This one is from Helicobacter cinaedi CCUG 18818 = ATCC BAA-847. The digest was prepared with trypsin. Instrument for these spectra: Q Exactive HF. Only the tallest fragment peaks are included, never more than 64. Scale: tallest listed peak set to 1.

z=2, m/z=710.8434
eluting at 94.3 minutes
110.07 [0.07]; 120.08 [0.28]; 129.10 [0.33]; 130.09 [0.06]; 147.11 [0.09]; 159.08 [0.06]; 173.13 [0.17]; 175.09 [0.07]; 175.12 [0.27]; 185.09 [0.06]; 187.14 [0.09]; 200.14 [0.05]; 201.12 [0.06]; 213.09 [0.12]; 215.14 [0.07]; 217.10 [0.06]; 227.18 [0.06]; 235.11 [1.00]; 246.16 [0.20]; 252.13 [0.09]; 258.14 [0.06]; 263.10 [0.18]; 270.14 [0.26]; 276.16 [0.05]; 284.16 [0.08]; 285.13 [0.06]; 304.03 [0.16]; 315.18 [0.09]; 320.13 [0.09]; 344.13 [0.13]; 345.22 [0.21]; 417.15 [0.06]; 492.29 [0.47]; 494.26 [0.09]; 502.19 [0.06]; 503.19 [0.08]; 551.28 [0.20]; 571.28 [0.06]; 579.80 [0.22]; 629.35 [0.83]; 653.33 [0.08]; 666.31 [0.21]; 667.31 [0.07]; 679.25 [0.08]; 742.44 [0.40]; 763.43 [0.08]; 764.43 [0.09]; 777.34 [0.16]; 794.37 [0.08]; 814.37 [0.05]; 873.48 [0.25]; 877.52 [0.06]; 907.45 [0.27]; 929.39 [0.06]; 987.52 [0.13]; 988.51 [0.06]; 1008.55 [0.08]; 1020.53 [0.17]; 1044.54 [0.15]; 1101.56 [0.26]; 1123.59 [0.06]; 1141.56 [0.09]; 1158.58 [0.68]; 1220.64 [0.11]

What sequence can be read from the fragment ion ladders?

Precursor at m/z 710.8434 and 2+, hence neutral mass 1419.672 Da.

From the C-terminus, the y series, with water plus one proton (19.018) as its origin:
y1 175.12: +156.10 = R
y2 246.16: +71.04 = A
y3 345.22: +99.06 = V
y4 492.29: +147.07 = F
y5 629.35: +137.06 = H
y6 742.44: +113.09 = L/I
y7 873.48: +131.04 = M
y8 987.52: +114.04 = N
y9 1044.54: +57.02 = G
y10 1101.56: +57.02 = G
y11 1158.58: +57.02 = G
How far from the last y ion to MH+? 262.10 = possibly D + F, or M + M

With a proton (1.007) as the starting point, the b ladder from the N-terminus reads:
b2 263.10: +262.09 = possibly D + F, or M + M
b3 320.13: +57.03 = G
b(n) 679.25: +359.12 = a gap, left open
b(n) 929.39: +250.14 = possibly H + L/I

Together the steps give <gap 262.09>GGGNMLHFVAR, with each open stretch written as its mass. Mass does not tell L from I, so L stands for either.

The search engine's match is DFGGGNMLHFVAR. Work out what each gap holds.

262.09 = DF (calculated 262.095)
Total: 1419.672 Da calculated, 1419.672 Da from the precursor.

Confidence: 0.99
Ions assigned:
  110.07 imm(H)
  120.08 imm(F)
  175.12 y1
  235.11 a2
  246.16 y2
  263.10 b2
  285.13 internal-HF
  320.13 b3
  345.22 y3
  492.29 y4
  494.26 y8(2+)
  551.28 y10(2+)
  571.28 y11-NH3(2+)
  579.80 y11(2+)
  629.35 y5
  653.33 y12(2+)
  679.25 b7
  742.44 y6
  873.48 y7
  929.39 b9
  987.52 y8
  1044.54 y9
  1101.56 y10
  1141.56 y11-NH3
  1158.58 y11